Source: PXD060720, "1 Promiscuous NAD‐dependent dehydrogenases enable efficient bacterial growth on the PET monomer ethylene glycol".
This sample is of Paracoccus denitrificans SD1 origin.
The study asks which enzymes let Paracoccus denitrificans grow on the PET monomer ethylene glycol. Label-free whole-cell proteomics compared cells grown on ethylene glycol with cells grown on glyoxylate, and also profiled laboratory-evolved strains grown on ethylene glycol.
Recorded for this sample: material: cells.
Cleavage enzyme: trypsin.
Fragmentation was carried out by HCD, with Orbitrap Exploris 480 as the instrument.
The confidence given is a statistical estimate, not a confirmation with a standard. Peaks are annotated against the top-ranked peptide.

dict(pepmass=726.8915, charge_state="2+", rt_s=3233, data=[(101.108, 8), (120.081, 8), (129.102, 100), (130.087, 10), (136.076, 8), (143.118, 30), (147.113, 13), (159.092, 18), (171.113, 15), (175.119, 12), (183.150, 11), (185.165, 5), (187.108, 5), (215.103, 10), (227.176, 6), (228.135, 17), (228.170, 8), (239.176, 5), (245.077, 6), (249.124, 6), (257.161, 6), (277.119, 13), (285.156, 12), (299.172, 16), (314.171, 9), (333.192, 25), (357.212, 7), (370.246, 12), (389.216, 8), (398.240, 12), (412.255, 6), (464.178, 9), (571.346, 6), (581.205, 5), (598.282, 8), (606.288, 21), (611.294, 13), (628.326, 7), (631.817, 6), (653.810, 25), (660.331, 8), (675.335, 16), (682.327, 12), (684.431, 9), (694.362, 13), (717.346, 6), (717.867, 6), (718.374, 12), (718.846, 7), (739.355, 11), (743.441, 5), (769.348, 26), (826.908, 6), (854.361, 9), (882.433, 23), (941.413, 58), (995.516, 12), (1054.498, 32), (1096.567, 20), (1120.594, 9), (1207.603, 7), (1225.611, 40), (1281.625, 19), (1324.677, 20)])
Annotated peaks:
ion	m/z
y1	147.11
y2	333.19
y5	606.29
y6	769.35
y7	882.43
y8	995.52
y9	1096.57
y10	1225.61
y11	1324.68
b2	228.17
b3	357.21
b5	571.35
b6	684.43
b10	1120.59
y1-H2O	129.10
y1-NH3	130.09
y10-H2O	1207.60
a1	101.11
precursor-NH3++	718.37
immonium Y	136.08
immonium W	159.09
Plausible peptides:
- KVETLLYGSEWK (confidence 99%)
Modified residues: none
Elemental formula: C68H105N15O20
Explained intensity: 44%
Taxon: Paracoccus denitrificans